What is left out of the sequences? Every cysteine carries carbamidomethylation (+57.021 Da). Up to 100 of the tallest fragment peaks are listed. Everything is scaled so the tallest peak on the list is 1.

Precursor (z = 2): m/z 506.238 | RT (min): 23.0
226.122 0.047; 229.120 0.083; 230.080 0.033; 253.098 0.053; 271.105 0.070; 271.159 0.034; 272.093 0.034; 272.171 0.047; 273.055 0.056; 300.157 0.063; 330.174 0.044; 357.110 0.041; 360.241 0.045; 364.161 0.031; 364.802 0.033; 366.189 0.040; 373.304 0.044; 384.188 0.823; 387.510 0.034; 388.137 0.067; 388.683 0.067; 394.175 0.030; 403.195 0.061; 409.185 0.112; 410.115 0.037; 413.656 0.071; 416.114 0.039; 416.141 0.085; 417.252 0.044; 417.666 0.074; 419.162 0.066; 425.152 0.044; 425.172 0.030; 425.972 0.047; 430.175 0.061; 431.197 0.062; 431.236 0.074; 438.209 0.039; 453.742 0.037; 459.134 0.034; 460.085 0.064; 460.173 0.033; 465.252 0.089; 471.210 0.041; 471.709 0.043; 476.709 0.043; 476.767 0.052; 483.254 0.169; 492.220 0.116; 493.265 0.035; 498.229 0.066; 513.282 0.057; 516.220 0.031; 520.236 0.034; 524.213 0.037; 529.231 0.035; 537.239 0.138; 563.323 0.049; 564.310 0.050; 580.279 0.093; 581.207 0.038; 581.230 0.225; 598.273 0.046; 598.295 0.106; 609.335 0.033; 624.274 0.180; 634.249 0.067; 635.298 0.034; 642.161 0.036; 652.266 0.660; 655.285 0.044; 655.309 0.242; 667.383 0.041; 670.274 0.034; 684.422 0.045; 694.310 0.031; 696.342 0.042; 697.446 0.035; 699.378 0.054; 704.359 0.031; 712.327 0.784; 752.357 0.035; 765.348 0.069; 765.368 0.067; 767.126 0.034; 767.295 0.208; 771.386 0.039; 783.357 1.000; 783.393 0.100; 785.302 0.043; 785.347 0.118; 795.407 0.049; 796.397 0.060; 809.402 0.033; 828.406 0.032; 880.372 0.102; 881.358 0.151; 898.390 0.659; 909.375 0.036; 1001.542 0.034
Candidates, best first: {"LDAGGDVHDL": "99%"}
PTMs: none
Calculated mass: 1010.4669 Da
Explained intensity: 45%
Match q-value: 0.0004
From protein: DUF2939 domain-containing protein (CCNA_00039, A0A0H3C4C3)
Protein positions: 27-36
Taxon: Caulobacter vibrioides
Precursor neutral mass: 1010.461 Da
Order not shown by the fragments: none
Identified fragments: b2+ (229.120), b3+ (300.157), y3+ (384.188), internal-GDVH (409.185), y4-H2O+ (465.252), y4+ (483.254), b6+ (529.231), y5-H2O+ (580.279), y5+ (598.273), y6+ (655.309), y7-H2O+ (694.310), y7+ (712.327), b8+ (765.348), y8+ (783.357), b9+ (880.372), y9+ (898.390)

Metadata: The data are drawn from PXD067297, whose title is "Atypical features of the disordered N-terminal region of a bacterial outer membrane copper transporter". organism=Caulobacter vibrioides NA1000. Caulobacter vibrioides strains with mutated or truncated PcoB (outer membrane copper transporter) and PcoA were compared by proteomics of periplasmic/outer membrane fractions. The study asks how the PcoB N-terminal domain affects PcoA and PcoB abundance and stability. Conditions of this sample: strain: NA1000; medium: PYE. The peptides result from digestion with trypsin. The experiment used timsTOF Pro as its mass spectrometer.